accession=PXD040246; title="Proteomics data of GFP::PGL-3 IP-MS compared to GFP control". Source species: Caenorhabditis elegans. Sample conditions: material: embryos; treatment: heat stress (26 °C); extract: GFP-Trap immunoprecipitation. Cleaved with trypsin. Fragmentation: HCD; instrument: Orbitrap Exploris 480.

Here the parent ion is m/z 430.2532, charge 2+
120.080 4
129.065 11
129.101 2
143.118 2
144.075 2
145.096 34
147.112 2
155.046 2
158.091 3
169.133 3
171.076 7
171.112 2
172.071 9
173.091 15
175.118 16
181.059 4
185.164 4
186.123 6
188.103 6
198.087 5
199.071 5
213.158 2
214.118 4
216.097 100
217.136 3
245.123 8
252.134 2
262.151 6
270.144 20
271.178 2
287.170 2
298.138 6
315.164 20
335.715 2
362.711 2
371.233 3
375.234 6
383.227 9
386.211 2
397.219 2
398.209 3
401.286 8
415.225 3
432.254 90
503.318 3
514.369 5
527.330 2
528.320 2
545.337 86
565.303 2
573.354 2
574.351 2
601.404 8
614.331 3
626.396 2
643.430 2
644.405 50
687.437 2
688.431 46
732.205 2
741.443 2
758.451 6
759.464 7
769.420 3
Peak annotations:
  216.10 b2
  432.25 y4
  545.34 y5
  644.41 y6
  315.16 b3
  175.12 y1
  245.12 y2-NH3
  375.23 y3
  758.45 y7
  188.10 a2
  262.15 y2
  186.12 int. NV-CO
  298.14 b3-NH3
  199.07 b2-NH3
  198.09 b2-H2O
  185.16 int. VL-CO
  214.12 int. NV
  158.09 y1-NH3
  415.23 y4-NH3
  171.11 int. LG
  287.17 a3
  213.16 int. VL
  527.33 y5-H2O
  143.12 int. LG-CO
  626.40 y6-H2O
Proposed sequence: TNVLGISR [confident, 99%]
Modified residues: none; Theoretical neutral mass: 858.4923 Da; Mass error: -0.5 ppm; Share of listed intensity explained: 65%; Protein: Probable GMP synthase [glutamine-hydrolyzing] (gmps-1, Q09580); Organism: Caenorhabditis elegans; Measured neutral mass: 858.492 Da